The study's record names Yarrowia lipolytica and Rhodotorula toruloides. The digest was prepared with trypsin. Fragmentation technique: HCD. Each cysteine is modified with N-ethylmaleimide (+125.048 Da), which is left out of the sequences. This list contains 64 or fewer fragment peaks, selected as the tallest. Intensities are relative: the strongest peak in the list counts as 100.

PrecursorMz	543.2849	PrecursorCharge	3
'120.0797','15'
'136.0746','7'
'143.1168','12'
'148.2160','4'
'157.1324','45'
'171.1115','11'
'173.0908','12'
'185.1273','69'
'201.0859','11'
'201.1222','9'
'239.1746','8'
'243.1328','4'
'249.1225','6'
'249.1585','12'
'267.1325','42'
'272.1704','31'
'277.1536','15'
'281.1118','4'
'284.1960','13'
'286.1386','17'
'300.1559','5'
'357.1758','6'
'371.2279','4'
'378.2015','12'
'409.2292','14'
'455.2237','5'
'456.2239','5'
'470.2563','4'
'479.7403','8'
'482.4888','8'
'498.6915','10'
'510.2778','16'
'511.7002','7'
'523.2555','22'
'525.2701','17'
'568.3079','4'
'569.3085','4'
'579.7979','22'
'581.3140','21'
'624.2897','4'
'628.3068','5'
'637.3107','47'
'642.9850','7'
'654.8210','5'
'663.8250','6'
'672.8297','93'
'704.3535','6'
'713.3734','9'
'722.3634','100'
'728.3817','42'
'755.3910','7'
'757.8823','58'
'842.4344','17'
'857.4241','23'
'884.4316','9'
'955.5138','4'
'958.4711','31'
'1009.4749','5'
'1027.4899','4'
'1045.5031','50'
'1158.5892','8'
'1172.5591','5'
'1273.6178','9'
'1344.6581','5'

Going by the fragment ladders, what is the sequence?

A precursor at m/z 543.2849 with charge 3+ means a neutral mass of 1626.833 Da.

y series, read from the C-terminus, beginning at water plus a proton (19.018):
y2 272.1704: +253.1526 = a gap, perhaps P + R
y3 409.2292: +137.0588 = H
y4 510.2778: +101.0486 = T
y5 581.3140: +71.0362 = A
y6 728.3817: +147.0677 = F
y7 857.4241: +129.0424 = E
y8 958.4711: +101.0470 = T
y9 1045.5031: +87.0320 = S
y10 1158.5892: +113.0861 = L/I
y11 1273.6178: +115.0286 = D
y12 1344.6581: +71.0403 = A
Whole peptide (MH+) minus the last y ion: 283.18 = an unresolved gap

b ladder (N-terminus first), start = proton (1.007):
b2 185.1273: +184.1200 = a gap, perhaps A + L/I
b3 284.1960: +99.0687 = V
b? 470.2563: +186.0603 = a gap, perhaps W, or A + D, or E + G

That gives [gap 184.1200]VADLSTEFATH[gap 253.1526]; these steps do not settle the rest. Any L could be I.

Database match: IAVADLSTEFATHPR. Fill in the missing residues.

184.1200: IA, 184.121 by calculation
253.1526: PR, 253.154 by calculation
Calculated mass 1626.837 Da; observed 1626.833 Da.

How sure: very high
What each peak is: 120.08 is imm F; 143.12 is int. AV-CO; 157.13 is a2+; 171.11 is int. AV; 173.09 is int. AT; 185.13 is b2+; 201.12 is int. LS; 272.17 is y2+; 284.20 is b3+; 286.14 is int. VAD; 300.16 is int. ADL; 357.18 is int. AVAD; 409.23 is y3+; 470.26 is b5+; 479.74 is y8++; 510.28 is y4+; 523.26 is y9++; 579.80 is y10++; 581.31 is y5+; 628.31 is y11-H2O++; 637.31 is y11++; 663.83 is y12-H2O++; 672.83 is y12++; 722.36 is y13++; 728.38 is y6+; 757.88 is y14++; 857.42 is y7+; 958.47 is y8+; 1027.49 is y9-H2O+; 1045.50 is y9+; 1158.59 is y10+; 1273.62 is y11+; 1344.66 is y12+